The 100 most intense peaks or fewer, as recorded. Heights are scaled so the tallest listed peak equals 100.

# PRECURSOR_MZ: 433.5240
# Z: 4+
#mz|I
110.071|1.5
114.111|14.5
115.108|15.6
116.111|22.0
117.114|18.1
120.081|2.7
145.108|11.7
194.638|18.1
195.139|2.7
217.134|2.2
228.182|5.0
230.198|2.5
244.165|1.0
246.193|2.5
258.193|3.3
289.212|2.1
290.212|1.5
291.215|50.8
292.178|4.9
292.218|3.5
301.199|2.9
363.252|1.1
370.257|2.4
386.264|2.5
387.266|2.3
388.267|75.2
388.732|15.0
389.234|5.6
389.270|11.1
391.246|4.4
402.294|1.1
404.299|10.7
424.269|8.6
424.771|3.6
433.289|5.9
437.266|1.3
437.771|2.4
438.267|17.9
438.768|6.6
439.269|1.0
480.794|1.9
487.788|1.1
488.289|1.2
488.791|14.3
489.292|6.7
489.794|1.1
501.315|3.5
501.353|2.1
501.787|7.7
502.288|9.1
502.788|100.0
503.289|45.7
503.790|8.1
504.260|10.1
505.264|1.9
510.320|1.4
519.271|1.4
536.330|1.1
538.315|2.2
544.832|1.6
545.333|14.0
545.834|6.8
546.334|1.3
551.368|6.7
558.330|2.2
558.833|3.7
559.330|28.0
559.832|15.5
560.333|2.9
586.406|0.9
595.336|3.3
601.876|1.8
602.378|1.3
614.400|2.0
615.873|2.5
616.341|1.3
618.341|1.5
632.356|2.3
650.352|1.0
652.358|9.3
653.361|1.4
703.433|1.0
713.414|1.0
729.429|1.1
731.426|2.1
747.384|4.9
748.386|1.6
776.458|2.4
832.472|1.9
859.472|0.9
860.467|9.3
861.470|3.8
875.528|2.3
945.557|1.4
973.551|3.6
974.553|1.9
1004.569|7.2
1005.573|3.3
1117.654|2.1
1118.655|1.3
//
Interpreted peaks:
m/z 291.215: y1 +K(itraq4)
m/z 388.267: y2 +P
m/z 194.638: y2^2
m/z 501.353: y3 +L
m/z 258.193: b1 +(itraq4)-L
m/z 504.260: b3 +MD
m/z 776.458: b4 +K(itraq4)
m/z 388.732: b4^2
m/z 875.528: b5 +V
m/z 438.267: b5^2
m/z 1004.569: b6 +E
m/z 502.788: b6^2
m/z 1117.654: b7 +L
m/z 559.330: b7^2
m/z 615.873: b8^2 +L
m/z 370.257: y2-H2O
m/z 230.198: a1
m/z 501.315: internal K(itraq4)VE
m/z 519.271: internal MDK(itraq4)
m/z 614.400: internal K(itraq4)VEL
m/z 616.341: internal DK(itraq4)VE
m/z 618.341: internal MDK(itraq4)V
m/z 145.108: whole tag
m/z 114.111: reporter
m/z 115.108: reporter
m/z 116.111: reporter
m/z 117.114: reporter
m/z 195.139: y2^2 isotope
m/z 292.218: y1 isotope
m/z 389.234: b4^2 isotope
m/z 389.270: y2 isotope
m/z 438.768: b5^2 isotope
m/z 439.269: b5^2 2nd isotope
m/z 503.289: b6^2 isotope
m/z 503.790: b6^2 2nd isotope
m/z 505.264: b3 isotope
m/z 559.832: b7^2 isotope
m/z 560.333: b7^2 2nd isotope
m/z 1005.573: b6 isotope
m/z 1118.655: b7 isotope
Proposed sequence: (itraq4)-LMDK(itraq4)VELLLPK(itraq4) - firm
Modified residues: an iTRAQ 4-plex tag on the N-terminus, an iTRAQ 4-plex tag on K4 and an iTRAQ 4-plex tag on K11 | Calculated mass: 1730.0741 Da | Error: -4.2 ppm | Explained intensity: 72% | Bonds covered: 9 of 10 | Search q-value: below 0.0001 | Species: Mus musculus | Order not fixed by the main ion series: M2-D3

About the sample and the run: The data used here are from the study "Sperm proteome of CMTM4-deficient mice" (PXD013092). Organism of origin: Mus musculus. Conditions of this sample: material: sperm; itraq mix: Cmtm4 knockout and wild type. Proteins were subjected to digestion with trypsin. What were the spectra measured on? Q Exactive.